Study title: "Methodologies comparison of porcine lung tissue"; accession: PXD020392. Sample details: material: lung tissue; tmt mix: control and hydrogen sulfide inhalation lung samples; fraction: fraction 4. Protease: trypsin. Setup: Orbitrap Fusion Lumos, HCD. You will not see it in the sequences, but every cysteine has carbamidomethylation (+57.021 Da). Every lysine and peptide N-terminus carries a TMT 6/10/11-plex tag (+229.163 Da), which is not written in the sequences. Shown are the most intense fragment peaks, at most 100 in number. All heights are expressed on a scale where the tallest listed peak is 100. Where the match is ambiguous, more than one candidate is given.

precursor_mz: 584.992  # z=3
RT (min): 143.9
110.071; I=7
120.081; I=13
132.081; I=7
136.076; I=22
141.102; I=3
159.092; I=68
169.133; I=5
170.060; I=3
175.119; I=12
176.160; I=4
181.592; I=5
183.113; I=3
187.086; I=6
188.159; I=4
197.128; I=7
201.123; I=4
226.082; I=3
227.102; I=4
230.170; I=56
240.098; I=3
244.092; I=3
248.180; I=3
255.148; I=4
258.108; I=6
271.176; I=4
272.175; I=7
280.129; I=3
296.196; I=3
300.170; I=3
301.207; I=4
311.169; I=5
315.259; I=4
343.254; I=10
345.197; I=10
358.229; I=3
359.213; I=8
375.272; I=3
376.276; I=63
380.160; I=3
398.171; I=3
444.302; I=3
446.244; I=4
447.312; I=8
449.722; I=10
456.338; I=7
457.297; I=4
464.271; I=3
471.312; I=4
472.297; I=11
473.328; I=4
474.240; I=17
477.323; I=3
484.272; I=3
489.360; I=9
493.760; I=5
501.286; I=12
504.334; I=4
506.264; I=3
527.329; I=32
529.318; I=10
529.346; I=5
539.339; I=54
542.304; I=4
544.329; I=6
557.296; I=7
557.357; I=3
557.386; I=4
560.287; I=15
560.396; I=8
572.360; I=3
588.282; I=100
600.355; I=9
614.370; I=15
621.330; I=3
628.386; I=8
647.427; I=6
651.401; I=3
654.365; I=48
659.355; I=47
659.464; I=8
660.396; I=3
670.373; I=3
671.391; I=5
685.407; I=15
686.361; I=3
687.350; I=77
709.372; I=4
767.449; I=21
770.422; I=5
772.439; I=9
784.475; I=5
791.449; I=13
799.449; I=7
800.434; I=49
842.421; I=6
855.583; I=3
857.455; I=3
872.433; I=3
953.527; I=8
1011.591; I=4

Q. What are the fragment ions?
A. Y immonium at 136.076, W immonium at 159.092, EN-18 internal at 226.082, intact tag at 230.170, EN internal at 244.092, LW-28 internal at 272.175, LW internal at 300.170, b1 at 345.197, y1 at 376.276, a2 at 446.244, b2 at 474.240, y2 at 539.339, a3 at 560.287, b3 at 588.282, y3 at 654.365, a4 at 659.355, b4 at 687.350, y4 at 767.449, a5 at 772.439, b5 at 800.434, y5 at 953.527

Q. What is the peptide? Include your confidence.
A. {"DENVLWLDYK": 0.99}

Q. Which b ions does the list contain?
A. b1, b2, b3, b4 and b5.

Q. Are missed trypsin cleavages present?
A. Missed cleavages: none.